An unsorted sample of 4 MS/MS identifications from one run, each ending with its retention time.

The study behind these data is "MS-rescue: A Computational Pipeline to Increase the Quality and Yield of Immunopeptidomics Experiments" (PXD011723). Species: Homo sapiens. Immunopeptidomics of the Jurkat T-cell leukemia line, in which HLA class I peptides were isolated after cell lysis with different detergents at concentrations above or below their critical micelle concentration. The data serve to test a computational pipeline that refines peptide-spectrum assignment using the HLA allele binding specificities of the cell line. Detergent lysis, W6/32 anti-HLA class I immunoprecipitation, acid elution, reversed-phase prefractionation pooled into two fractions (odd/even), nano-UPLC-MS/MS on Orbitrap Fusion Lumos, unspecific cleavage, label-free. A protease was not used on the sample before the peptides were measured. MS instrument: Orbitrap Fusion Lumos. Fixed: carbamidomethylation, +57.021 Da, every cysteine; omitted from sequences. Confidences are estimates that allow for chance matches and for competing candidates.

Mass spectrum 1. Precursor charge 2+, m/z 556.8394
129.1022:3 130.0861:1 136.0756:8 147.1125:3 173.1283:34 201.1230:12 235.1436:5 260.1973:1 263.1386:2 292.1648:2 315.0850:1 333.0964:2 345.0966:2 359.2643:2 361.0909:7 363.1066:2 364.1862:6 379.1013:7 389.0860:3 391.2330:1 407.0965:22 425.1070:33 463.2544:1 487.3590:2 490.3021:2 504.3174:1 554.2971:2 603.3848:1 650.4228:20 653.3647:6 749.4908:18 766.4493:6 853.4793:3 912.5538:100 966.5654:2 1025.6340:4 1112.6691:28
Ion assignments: 147.1125 is y1, 260.1973 is y2, 359.2643 is y3, 487.3590 is y4, 650.4228 is y5, 749.4908 is y6, 912.5538 is y7, 1025.6340 is y8, 201.1230 is b2, 364.1862 is b3, 463.2544 is b4, 853.4793 is b7, 966.5654 is b8, 129.1022 is y1-H2O, 130.0861 is y1-NH3, 173.1283 is a2, 1112.6691 is p, 235.1436 is internal-YV-CO, 263.1386 is internal-YV, 292.1648 is internal-YK, 391.2330 is internal-VYK, 490.3021 is internal-VYKV, 504.3174 is internal-YKVL, 554.2971 is internal-YVYK, 136.0756 is immonium Y
Ranking: {"SIYVYKVLK": "almost certain"}
RT (min): 49.7

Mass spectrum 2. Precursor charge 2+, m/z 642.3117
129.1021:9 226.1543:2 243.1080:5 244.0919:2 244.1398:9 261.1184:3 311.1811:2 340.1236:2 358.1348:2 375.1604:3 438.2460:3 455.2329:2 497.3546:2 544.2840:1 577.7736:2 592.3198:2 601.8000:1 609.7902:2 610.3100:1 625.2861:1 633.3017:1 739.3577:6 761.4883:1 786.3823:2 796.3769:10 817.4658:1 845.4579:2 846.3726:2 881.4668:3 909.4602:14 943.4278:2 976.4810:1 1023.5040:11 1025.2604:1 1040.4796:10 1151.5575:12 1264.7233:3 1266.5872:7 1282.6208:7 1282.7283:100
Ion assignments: 261.1184 is y2, 375.1604 is y3, 846.3726 is y8, 943.4278 is y9, 1040.4796 is y10, 244.1398 is b2, 438.2460 is b4, 592.3198 is b6, 739.3577 is b7, 796.3769 is b8, 909.4602 is b9, 455.2329 is b9 2+, 1023.5040 is b10, 1151.5575 is b11, 243.1080 is y2-H2O, 244.0919 is y2-NH3, 358.1348 is y3-NH3, 976.4810 is y10-CH4SO, 845.4579 is b9-CH4SO, 881.4668 is a9, 610.3100 is p-CH4SO 2+, 633.3017 is p-H2O 2+
Ranking: {"RSPPPGM[+15.9949]GLNQN": "almost certain"}
RT (min): 28.0

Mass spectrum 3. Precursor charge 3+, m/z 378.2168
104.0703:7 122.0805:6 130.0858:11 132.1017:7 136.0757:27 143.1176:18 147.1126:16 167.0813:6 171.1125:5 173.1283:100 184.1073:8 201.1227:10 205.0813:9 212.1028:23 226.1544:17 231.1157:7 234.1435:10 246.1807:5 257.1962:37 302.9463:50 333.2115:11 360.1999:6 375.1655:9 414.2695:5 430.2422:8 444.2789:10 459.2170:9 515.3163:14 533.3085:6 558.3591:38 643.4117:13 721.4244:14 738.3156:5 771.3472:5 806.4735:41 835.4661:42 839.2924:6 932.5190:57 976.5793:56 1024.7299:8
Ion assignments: 147.1126 is y1, 246.1807 is y2, 333.2115 is y3, 558.3591 is y5, 721.4244 is y6, 835.4661 is y7, 932.5190 is y8, 201.1227 is b2, 130.0858 is y1-NH3, 444.2789 is y4-NH3, 173.1283 is a2, 184.1073 is internal-PN-CO, 212.1028 is internal-PN, 226.1544 is internal-PK, 375.1655 is internal-PNY, 136.0757 is immonium Y
Ranking: {"SLPNYPKSVK": "almost certain"}
RT (min): 35.1

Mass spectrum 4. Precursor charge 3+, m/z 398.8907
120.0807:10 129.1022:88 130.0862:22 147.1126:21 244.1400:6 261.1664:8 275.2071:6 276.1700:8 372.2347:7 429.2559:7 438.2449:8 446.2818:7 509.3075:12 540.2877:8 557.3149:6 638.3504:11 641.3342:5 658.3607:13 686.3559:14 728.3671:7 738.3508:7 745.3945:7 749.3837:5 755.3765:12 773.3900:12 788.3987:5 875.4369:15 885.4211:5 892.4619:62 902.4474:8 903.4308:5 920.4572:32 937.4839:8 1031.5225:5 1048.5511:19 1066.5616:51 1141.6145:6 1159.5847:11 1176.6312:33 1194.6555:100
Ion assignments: 147.1126 is y1, 275.2071 is y2, 509.3075 is y4, 638.3504 is y5, 244.1400 is b2, 372.2347 is b3, 429.2559 is b4, 557.3149 is b5, 686.3559 is b6, 773.3900 is b7, 920.4572 is b8, 1048.5511 is b9, 129.1022 is y1-H2O, 130.0862 is y1-NH3, 749.3837 is y6-NH3, 540.2877 is b5-NH3, 755.3765 is b7-H2O, 902.4474 is b8-H2O, 903.4308 is b8-NH3, 1031.5225 is b9-NH3, 658.3607 is a6, 745.3945 is a7, 892.4619 is a8, 1194.6555 is p, 120.0807 is immonium F
Ranking: {"RSKGQESFKK": "almost certain"}
RT (min): 20.7